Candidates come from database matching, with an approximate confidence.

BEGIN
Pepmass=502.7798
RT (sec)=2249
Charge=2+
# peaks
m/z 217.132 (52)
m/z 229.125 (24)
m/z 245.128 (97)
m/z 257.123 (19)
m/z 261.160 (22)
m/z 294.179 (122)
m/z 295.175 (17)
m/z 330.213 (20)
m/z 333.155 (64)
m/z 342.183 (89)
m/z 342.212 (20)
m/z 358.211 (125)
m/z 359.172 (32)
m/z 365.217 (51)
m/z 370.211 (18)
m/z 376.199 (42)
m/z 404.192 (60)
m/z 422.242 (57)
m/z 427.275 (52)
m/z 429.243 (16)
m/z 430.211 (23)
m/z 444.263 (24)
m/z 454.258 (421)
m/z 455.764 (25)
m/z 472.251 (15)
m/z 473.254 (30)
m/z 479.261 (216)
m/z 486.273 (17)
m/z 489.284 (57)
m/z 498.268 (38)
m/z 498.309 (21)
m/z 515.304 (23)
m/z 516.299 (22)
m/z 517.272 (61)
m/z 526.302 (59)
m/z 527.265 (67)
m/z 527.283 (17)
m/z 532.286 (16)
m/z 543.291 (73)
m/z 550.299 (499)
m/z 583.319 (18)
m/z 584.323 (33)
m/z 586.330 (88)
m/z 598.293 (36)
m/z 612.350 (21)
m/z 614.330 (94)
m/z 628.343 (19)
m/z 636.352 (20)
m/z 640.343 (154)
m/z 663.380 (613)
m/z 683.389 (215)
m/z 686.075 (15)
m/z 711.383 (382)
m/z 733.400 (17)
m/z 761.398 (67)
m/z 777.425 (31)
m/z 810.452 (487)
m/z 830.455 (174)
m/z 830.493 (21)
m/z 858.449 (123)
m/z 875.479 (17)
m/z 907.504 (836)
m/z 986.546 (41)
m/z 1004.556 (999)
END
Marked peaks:
PF-CO internal: 217.132
PF internal: 245.128
AGGA internal: 257.123
FI internal: 261.160
y2: 294.179
GGAF internal: 333.155
b3: 342.183
PFI internal: 358.211
y3: 365.217
y4: 422.242
y9^2+: 454.258
y5: 479.261
PFIAG internal: 486.273
a5: 498.309
b5: 526.302
PFIAGG internal: 543.291
y6: 550.299
b6: 583.319
a7: 612.350
b7: 640.343
y7: 663.380
a8: 683.389
b8: 711.383
y8: 810.452
a9: 830.455
b9: 858.449
y9: 907.504
parent: 1004.556
Ranked matches: {"PPFIAGGAFK": 0.99}
Mods: none
Formula: C50H73N11O11
Calculated mass: 1003.5491 Da
Precursor mass error: -4.0 ppm
Protein match: Peptidase, M16 family (CCNA_02721, A0A0H3CCX1)
Residues: 367-376
Order taken from the database: none

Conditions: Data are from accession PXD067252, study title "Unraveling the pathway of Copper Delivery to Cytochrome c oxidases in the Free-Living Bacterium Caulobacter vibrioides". This one is from Caulobacter vibrioides NA1000. The study examines how Caulobacter vibrioides delivers copper to its aa3-type and cbb3-type cytochrome c oxidases, including the roles of the FixI ATPase, the PccA chaperone, CtaG and the outer membrane receptor TccA. Label-free proteomics compared whole-cell proteomes of wild type and Cu-trafficking or oxidase mutants, and of cells grown aerobically or microaerobically in PYE medium. Conditions of this sample: strain: NA1000; material: whole cells. Protease for the digest: trypsin. Spectrometer: timsTOF Pro.